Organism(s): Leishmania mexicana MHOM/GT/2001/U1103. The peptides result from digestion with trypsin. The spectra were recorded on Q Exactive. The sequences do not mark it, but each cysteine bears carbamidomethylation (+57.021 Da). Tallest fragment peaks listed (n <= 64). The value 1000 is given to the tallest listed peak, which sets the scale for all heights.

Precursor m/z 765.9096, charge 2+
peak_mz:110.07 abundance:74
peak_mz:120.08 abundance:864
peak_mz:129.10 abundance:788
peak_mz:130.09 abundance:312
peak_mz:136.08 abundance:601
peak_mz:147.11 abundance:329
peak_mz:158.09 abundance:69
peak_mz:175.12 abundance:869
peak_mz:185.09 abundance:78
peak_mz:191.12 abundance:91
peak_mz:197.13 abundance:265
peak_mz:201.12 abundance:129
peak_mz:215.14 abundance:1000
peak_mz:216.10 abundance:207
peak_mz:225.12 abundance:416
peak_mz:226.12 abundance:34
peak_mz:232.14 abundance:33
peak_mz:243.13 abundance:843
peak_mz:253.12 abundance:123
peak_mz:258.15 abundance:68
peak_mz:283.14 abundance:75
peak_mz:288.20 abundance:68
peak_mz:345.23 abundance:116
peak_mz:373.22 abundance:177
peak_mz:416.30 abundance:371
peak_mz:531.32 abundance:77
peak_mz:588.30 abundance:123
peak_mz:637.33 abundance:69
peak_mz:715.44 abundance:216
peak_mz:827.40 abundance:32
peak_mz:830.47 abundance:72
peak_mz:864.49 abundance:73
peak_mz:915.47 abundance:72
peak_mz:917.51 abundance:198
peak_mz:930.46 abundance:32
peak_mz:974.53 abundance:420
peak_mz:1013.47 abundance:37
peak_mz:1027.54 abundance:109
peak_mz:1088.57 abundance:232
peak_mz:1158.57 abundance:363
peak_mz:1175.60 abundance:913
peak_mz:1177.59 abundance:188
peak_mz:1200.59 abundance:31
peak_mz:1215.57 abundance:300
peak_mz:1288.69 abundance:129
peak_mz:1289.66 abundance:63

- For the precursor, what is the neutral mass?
  Take the m/z, subtract 1.00728, multiply what remains by 2, and you get 1529.805 Da.

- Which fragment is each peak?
  y1-NH3 (158.09), y1 (175.12), internal IS (201.12), a2 (215.14), b2-H2O (225.12), b2 (243.13), y2 (288.20), y3 (416.30), y4 (531.32), y11(2+) (588.30), y6 (715.44), y7 (830.47), y8 (917.51), y9 (974.53), y10 (1088.57), y11-NH3 (1158.57), y11 (1175.60), y12 (1288.69)

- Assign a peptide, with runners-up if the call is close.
  ELISNGSDALDKIR
Probability: 0.99

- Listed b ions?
  b2.